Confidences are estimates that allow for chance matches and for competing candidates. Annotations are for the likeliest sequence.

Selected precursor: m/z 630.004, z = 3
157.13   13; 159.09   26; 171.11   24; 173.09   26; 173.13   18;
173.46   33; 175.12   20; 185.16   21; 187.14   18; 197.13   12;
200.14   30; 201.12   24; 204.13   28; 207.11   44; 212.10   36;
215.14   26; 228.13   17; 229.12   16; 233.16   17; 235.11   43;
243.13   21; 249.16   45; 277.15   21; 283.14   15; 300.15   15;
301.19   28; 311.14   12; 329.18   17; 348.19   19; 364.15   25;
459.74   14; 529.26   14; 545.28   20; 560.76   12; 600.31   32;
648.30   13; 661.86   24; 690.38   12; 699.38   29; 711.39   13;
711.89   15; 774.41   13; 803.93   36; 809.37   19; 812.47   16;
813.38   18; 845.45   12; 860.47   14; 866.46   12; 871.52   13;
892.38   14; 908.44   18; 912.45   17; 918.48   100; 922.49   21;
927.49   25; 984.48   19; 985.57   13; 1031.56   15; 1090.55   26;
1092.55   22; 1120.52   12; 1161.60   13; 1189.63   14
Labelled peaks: 173.09 [b2], 212.10 [b3-H2O], 277.15 [y2-NH3], 300.15 [internal IEG], 301.19 [a4], 329.18 [b4], 459.74 [y7^2], 545.28 [y4], 918.48 [y7], 1031.56 [y8], 1189.63 [y10]
Candidate: ATGVIEGASALPYIHNFK
How sure: fairly confident
Formula: C87H134N22O25
Calculated mass: 1886.9890 Da
Precursor neutral mass: 1886.990 Da

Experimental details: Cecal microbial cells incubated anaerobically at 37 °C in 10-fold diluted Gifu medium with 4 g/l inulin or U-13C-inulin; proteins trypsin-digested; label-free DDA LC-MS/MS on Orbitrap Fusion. Digested with trypsin. Peptides were fragmented with HCD and the spectra were recorded on Orbitrap Fusion.